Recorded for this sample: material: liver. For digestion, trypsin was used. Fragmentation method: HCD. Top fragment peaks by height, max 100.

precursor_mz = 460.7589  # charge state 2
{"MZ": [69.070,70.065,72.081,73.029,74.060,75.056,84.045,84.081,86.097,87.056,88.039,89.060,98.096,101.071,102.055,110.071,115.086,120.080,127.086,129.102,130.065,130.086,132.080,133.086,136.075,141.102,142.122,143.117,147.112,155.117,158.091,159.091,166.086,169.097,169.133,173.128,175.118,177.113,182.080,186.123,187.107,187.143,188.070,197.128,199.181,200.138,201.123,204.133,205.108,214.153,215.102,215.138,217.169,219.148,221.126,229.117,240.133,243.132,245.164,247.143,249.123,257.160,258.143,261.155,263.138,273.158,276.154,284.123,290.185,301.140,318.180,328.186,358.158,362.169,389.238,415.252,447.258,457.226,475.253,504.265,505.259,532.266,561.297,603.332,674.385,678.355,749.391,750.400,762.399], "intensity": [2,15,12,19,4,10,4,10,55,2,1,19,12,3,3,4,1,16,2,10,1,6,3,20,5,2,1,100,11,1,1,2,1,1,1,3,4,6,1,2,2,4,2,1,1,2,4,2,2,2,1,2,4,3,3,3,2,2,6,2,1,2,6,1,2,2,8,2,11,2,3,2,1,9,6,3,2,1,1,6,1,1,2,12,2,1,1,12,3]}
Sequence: (+57.02)-IFVDIEK, probability 90%
Calculated monoisotopic mass: 919.5015 Da
Backbone bonds with an ion: 6 of 6
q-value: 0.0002
Observed mass: 919.503 Da
Stretches of unproven order: none
Fragment assignments:
72.08: V immonium
84.05: E-H2O immonium
84.08: K-NH3 immonium
86.10: L/I immonium
88.04: D immonium
102.06: E immonium
120.08: F immonium
129.10: y1-H2O+
130.09: y1-NH3+
143.12: a1+
147.11: y1+
187.11: VD-CO internal
201.12: DI-CO internal
215.10: VD internal
215.14: IE-CO internal
219.15: FV-CO internal
229.12: DI internal
243.13: IE internal
247.14: FV internal
258.14: y2-H2O+
276.15: y2+
290.19: a2+
318.18: b2+
328.19: VDI internal
358.16: DIE internal
362.17: FVD internal
389.24: y3+
457.23: VDIE internal
475.25: FVDI internal
504.27: y4+
603.33: y5+
750.40: y6+